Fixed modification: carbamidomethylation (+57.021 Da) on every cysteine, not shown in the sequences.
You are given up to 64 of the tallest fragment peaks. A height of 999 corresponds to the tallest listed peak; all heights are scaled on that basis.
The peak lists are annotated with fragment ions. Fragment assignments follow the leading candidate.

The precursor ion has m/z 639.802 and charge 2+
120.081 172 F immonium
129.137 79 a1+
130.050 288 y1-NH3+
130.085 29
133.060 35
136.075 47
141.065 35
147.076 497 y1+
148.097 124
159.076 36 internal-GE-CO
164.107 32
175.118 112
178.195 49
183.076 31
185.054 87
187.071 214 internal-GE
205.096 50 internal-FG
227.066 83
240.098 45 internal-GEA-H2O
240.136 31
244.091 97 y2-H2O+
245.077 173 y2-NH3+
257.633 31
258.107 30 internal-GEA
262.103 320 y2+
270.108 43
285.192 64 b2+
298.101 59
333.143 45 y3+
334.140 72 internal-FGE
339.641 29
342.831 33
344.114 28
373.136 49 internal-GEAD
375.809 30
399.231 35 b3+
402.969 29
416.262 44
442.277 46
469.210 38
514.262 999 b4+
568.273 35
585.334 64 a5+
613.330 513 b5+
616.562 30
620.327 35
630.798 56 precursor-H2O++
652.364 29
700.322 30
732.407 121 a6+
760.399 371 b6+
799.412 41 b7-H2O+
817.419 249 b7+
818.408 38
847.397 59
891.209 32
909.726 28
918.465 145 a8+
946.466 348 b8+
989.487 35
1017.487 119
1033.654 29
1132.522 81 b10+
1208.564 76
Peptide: K[+28.0313]QNDVFGEADQ, probability 85%
Modified residues: dimethylation on K1 | Molecular formula: C54H83N15O21 | Share of listed intensity explained: 76% | Bonds covered: 9 of 10 | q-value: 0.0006 | Protein: Rab GDP dissociation inhibitor alpha (Gdi1, P50396) | Position in protein: 437-447 | Protein's organism: Mus musculus

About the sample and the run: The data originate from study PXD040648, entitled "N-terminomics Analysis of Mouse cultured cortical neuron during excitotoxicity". The sample was obtained from Mus musculus. Sample details: strain: C57BL/6; material: primary cortical neurons (embryonic, 7 days in vitro); medium: neurobasal medium with B27; extract: N-terminal peptide enrichment (TAILS); fraction: fraction 1. enzyme=trypsin. Instrument: LTQ Orbitrap (fragmentation by HCD).